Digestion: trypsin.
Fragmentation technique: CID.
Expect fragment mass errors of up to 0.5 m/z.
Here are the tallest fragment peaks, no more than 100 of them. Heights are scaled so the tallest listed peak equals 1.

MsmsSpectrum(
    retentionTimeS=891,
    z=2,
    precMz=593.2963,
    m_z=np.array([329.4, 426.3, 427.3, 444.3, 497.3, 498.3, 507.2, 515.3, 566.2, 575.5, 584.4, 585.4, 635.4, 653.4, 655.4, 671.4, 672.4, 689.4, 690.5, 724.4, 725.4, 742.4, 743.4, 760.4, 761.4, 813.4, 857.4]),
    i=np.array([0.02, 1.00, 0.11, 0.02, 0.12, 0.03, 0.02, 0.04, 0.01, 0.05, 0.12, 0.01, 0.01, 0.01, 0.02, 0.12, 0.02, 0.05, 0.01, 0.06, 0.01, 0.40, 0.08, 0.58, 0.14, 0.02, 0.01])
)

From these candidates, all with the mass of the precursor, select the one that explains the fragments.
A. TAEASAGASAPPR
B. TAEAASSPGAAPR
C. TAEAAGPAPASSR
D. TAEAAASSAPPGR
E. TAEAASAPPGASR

D = TAEAAASSAPPGR. Per candidate, the matched b and y ions number 3 for A, 5 for B, 4 for C, 13 for D and 6 for E.

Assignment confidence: 99%
Peak labels: 426.3 -> y4 | 427.3 -> y4 isotope | 444.3 -> b5 | 497.3 -> y5 | 498.3 -> y5 isotope | 515.3 -> b6 | 671.4 -> y7 | 672.4 -> y7 isotope | 689.4 -> b8 | 690.5 -> b8 isotope | 724.4 -> y8-H2O | 742.4 -> y8 | 743.4 -> y8 isotope | 760.4 -> b9 | 761.4 -> b9 isotope | 857.4 -> b10